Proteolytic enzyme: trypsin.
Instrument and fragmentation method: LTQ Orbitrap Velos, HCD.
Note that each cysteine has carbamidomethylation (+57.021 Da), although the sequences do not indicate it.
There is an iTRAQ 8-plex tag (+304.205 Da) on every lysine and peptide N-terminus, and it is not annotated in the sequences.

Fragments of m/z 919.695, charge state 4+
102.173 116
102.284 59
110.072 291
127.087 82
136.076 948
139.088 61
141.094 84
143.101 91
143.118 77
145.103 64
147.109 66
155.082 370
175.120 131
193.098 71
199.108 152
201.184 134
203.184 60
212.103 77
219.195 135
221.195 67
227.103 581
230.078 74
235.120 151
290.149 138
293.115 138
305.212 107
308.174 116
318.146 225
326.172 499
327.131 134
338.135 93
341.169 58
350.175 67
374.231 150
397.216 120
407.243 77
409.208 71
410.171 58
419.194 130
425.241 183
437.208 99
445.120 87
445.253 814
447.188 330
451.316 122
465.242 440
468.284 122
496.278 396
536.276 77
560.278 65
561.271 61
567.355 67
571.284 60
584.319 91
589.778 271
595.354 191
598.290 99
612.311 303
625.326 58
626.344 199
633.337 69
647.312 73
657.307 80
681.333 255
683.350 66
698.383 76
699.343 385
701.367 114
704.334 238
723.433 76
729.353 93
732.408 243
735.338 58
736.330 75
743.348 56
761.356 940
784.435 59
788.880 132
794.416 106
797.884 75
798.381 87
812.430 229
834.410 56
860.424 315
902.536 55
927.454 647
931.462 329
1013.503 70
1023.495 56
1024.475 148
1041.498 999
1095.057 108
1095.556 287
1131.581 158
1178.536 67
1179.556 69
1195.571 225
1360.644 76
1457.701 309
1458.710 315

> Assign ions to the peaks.
ion	m/z
b6	1041.50
Imm-Y	136.08
y8	761.36
y4	445.25
b5	927.45
int(EP)	227.10
int(PEV)	326.17
b1	465.24
int(PEVVA)	496.28
b3	699.34
int(PG)	155.08
int(PGYE)	447.19
y10	931.46
y9	860.42
y16 M+1	1458.71
y16	1457.70
b2	612.31
Imm-H	110.07
b3-H2O	681.33
y7	704.33
b4	812.43
int(PGY)	318.15
b8	1195.57
int(PEVVAV)	595.35
int(PEVV)	425.24
y12	1131.58
int(EP-CO)	199.11
int(HP)	235.12
b6-NH3	1024.48
int(YE)	293.12
int(DNP)	327.13
y17-H2O²⁺	788.88
y1	175.12
int(AVH)	308.17
y23²⁺	1095.06
tag ion	305.21
b4-H2O	794.42
y16²⁺	729.35
a2	584.32
y17²⁺ M+1	798.38
int(PG-CO)	127.09
int(NP)	212.10
int(VAVH)	407.24
y15	1360.64
y17²⁺	797.88
int(DN)	230.08
y6	647.31
y11-NH3	1013.50
b8-NH3 M+1	1179.56
b8-NH3	1178.54
y5	560.28
a4	784.44
y8-H2O	743.35
b6-H2O	1023.50

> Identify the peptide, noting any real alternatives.
CFSIDNPGYEPEVVAVHPGGDTVAVGGSDGNVR
Reliability: almost certain, 99%
Alternatives: n/a

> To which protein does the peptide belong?
WD repeat-containing protein 1 (Wdr1, Q5RKI0, Rattus norvegicus), residues 438 to 470.

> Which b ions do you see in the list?
b1, b2, b3, b4, b5, b6 and b8.

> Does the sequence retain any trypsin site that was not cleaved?
No missed cleavages.

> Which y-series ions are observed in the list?
y1, y4, y5, y6, y7, y8, y9, y10, y12, y15, y16, y17 and y23.